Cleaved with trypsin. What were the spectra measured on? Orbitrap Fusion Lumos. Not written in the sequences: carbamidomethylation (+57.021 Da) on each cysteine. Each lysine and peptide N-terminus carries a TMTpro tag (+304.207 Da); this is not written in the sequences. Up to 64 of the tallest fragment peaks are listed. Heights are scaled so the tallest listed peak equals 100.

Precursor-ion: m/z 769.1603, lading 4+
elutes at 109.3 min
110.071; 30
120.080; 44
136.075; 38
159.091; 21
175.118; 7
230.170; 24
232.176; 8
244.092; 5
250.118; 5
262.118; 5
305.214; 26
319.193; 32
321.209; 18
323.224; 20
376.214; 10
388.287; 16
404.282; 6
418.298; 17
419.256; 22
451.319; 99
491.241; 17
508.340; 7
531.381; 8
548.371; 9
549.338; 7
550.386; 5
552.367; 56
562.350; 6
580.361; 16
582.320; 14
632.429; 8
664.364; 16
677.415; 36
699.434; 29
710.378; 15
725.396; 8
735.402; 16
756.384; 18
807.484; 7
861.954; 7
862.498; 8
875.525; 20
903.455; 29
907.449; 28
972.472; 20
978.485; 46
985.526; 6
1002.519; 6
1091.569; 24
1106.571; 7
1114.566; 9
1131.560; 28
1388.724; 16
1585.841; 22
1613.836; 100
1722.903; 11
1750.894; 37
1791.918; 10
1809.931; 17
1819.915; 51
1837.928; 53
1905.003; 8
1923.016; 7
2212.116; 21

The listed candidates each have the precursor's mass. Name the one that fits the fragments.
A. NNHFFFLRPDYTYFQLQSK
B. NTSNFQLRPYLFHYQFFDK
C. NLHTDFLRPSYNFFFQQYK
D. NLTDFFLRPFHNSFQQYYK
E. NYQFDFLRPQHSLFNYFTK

E, i.e. NYQFDFLRPQHSLFNYFTK.

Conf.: firm, 99%
Peaks accounted for:
ion	m/z
Imm-H	110.071
Imm-F	120.080
Imm-Y	136.075
FN internal	262.118
intact tag	305.214
b1	419.256
y1	451.319
y2	552.367
b2	582.320
y3	699.434
b3	710.378
y4	862.498
b5	972.472
b15^2+	1106.571
b8	1388.724
a10	1585.841
b10	1613.836
a11	1722.903
b11	1750.894
a12	1809.931
b12-H2O	1819.915
b12	1837.928
b15	2212.116